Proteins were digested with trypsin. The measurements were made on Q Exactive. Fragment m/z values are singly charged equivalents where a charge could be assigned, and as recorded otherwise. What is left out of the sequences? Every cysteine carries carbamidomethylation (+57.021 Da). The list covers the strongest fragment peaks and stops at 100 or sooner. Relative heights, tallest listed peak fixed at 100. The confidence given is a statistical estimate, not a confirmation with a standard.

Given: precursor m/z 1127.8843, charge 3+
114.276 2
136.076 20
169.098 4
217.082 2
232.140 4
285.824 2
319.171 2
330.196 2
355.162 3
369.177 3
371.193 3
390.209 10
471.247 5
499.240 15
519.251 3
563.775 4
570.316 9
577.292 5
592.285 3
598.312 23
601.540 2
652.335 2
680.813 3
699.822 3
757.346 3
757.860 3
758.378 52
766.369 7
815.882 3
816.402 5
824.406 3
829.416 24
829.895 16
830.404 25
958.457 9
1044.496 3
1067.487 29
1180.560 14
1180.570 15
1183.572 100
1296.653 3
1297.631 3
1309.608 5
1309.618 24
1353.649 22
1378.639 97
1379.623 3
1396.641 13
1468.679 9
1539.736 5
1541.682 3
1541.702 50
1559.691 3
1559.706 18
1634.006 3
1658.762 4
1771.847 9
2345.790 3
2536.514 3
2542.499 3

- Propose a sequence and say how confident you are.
  [-17.0265]-QHLHVPEQDIESYVLAADGLGPAEAPAAEASGR - 0.99

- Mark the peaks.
  136.076 [imm(Y)], 169.098 [int PA], 217.082 [int ES], 232.140 [y(2)], 319.171 [y(3)], 355.162 [int PEQ], 369.177 [int PAEA], 371.193 [int LAAD], 390.209 [y(4)], 471.247 [a(4)], 499.240 [b(4)], 519.251 [y(5)], 563.775 [y(12)²⁺], 570.316 [a(5)], 592.285 [y(13)²⁺], 598.312 [b(5)], 758.378 [y(8)], 824.406 [b(7)], 829.416 [y(9)], 829.895 [b(14)²⁺], 958.457 [y(10)], 1067.487 [b(9)], 1180.570 [b(10)], 1183.572 [y(13)], 1296.653 [y(14)], 1309.618 [b(11)], 1378.639 [b(12)-H2O], 1379.623 [b(12)-NH3], 1396.641 [b(12)], 1539.736 [y(17)], 1541.702 [b(13)-H2O], 1559.706 [b(13)], 1658.762 [b(14)], 1771.847 [b(15)]